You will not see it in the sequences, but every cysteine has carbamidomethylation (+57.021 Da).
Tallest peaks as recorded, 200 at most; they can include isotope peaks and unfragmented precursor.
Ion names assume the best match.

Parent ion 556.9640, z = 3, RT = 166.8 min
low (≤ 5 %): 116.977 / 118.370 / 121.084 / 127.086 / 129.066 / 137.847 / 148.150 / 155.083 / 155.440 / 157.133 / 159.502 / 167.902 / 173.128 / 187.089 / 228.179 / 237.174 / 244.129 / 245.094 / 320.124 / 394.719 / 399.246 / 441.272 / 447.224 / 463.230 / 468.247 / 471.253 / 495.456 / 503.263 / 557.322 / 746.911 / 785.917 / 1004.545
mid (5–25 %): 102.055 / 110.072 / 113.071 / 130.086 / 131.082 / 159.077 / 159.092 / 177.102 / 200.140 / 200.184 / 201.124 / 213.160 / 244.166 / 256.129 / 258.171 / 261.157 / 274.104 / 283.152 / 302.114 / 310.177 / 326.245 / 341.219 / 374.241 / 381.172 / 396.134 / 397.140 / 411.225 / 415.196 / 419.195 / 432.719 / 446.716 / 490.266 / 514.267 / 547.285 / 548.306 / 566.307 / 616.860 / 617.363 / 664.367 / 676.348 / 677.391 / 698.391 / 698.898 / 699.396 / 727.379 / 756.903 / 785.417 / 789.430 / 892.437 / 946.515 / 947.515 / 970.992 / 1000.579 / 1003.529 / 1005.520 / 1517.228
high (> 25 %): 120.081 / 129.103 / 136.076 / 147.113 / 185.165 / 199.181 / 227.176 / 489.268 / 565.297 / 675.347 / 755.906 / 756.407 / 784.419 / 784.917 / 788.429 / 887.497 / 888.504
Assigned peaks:
y1 147.113
y2 310.177
y3 411.225
y4 468.247
y5 565.297
y5++ 283.152
y6 664.367
y10++ 616.860
y11++ 698.391
y12++ 755.906
y13++ 784.419
b2 159.077
b3 274.104
b7 892.437
b7++ 446.716
b8 1005.520
b8++ 503.263
y1-H2O 129.103
y1-NH3 130.086
y5-H2O 547.285
y12-H2O++ 746.911
b6-H2O++ 381.172
a2 131.082
int(PGT) 256.129
int(LLV) 326.245
int(PGTY) 419.195
imm. Y 136.076
imm. W 159.092
y10++ 13C 617.363
y11++ 13C 698.898
y11++ 13C2 699.396
y12++ 13C 756.407
y12++ 13C2 756.903
y13++ 13C 784.917
y13++ 13C2 785.417
y13++ 13C3 785.917
Hits:
1) TGDYWRLLVPGTYK | 0.99
Modifications: none; Chemical formula: C79H117N19O21; Precursor mass error: +1.8 ppm; Bonds covered: 11 of 13

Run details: The biological material was derived from Homo sapiens. The sample: method: Q Exactive, LC-MS/MS. Digestion: trypsin. Peptides were fragmented with HCD.